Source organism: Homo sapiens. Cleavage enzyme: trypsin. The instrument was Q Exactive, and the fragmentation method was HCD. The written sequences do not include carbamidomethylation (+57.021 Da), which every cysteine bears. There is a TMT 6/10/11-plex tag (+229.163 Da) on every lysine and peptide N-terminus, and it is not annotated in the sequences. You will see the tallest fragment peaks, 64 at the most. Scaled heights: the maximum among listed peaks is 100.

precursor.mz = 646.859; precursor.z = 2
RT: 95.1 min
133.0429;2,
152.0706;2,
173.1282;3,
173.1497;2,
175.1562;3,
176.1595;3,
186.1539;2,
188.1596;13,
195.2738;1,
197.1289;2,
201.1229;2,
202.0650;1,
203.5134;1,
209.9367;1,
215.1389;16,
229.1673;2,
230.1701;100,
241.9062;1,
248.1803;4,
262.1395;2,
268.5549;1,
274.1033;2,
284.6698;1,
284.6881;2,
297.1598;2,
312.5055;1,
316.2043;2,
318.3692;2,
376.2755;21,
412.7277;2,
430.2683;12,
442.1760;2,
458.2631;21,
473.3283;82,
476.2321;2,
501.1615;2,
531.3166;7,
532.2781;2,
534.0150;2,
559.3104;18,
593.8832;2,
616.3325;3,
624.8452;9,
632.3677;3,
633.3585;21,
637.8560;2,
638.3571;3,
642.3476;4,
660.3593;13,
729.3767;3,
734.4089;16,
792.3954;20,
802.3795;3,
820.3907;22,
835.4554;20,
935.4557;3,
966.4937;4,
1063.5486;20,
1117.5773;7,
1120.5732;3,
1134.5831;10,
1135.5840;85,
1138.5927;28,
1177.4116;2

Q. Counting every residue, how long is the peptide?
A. 7 residues in total.

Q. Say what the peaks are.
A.
- 230.1701: intact tag
- 473.3283: y(2)
- 820.3907: b(5)
- 376.2755: y(1)
- 633.3585: y(3)
- 458.2631: b(2)
- 835.4554: y(5)
- 792.3954: a(5)
- 559.3104: b(3)
- 734.4089: y(4)
- 660.3593: b(4)
- 430.2683: a(2)
- 531.3166: a(3)
- 966.4937: y(6)
- 642.3476: b(4)-H2O
- 616.3325: y(3)-NH3
- 802.3795: b(5)-H2O
- 632.3677: a(4)
- 638.3571: precursor-H2O++ isotope
- 637.8560: precursor-H2O++
- 133.0429: immonium C(cam)

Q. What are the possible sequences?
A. PMTTCPK (0.99)

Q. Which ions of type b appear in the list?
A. b2, b3, b4 and b5.

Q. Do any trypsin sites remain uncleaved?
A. None were missed.

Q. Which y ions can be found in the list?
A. y1, y2, y3, y4, y5 and y6.

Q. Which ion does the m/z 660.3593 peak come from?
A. The peak at m/z 660.3593 belongs to b(4), i.e. the first 4 residues (PMTT), charge 1+.